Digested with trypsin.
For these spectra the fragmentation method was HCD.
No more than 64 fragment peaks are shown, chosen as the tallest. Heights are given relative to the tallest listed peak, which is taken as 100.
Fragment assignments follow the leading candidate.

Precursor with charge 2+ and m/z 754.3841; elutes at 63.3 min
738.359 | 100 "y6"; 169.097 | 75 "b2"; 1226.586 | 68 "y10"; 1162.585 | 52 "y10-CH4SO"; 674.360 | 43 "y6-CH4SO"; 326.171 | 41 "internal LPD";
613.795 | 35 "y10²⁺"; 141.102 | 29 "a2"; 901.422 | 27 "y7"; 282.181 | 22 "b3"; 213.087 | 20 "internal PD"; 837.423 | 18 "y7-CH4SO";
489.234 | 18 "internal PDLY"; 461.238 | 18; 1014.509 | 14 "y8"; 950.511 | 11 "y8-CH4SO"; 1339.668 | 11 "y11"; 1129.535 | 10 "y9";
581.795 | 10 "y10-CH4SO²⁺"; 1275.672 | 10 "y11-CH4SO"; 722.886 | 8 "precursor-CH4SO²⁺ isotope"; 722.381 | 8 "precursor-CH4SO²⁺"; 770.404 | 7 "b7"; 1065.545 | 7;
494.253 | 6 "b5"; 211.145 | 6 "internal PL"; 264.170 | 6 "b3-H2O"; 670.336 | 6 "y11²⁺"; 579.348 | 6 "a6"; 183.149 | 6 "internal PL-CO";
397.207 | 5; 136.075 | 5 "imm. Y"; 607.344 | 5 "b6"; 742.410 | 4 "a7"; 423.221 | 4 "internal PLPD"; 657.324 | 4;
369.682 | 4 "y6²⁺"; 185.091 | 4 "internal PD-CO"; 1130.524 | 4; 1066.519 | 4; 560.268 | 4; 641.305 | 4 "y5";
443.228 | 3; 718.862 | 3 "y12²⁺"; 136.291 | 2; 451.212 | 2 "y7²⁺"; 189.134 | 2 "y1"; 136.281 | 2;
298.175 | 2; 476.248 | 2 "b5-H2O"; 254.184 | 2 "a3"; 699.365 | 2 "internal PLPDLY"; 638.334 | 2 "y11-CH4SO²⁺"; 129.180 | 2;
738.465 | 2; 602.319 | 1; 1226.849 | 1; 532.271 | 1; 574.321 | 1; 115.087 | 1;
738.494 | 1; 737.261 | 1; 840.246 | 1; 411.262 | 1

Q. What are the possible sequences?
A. APLPDLYPFGTM(+15.99)R(+14.02)
Probability correct: 0.99

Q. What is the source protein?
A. Probable ATP-dependent RNA helicase DDX17 (DDX17, Q92841), residues 69 to 81.

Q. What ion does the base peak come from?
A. m/z 738.359 is assigned as y6, that is, the last 6 residues (PFGTMR), charge 1+.